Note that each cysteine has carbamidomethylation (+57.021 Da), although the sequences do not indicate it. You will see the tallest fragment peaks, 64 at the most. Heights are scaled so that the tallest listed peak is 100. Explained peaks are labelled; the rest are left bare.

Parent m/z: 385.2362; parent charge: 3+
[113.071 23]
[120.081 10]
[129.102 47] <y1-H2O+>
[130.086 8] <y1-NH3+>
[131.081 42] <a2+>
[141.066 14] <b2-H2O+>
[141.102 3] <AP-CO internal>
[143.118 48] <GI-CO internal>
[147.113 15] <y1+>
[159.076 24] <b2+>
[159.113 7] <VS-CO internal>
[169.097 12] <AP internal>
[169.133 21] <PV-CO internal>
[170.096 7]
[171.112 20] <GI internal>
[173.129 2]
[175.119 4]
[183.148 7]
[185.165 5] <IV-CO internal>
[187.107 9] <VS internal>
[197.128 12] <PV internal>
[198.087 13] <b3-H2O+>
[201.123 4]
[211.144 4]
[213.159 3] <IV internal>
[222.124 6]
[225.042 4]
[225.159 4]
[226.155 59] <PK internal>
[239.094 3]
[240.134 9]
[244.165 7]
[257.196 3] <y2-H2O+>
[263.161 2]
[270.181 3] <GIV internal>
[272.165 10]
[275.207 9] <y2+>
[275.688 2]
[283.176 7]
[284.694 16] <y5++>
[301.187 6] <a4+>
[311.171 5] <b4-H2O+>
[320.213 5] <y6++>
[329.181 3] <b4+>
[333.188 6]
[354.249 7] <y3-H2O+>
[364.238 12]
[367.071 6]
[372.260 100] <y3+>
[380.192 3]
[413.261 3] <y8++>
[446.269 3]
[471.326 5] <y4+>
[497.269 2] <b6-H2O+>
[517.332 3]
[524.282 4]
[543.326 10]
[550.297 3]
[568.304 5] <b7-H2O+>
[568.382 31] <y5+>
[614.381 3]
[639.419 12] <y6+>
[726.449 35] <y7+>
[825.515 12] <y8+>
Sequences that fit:
1. GTGIVSAPVPKK, 0.99
Modifications: none; Molecular formula: C52H92N14O15; Theoretical neutral mass: 1152.6867 Da; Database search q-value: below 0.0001; Source protein: Small ribosomal subunit protein uS5 (RPS2, P15880); Residues: 201-212; Observed mass: 1152.687 Da; Order not shown by the fragments: G1-T2, G3-I4

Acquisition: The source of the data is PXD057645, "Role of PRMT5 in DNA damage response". Source species: Homo sapiens. Protein digestion was performed with trypsin. Instrument: Orbitrap Exploris 240 (fragmentation by HCD).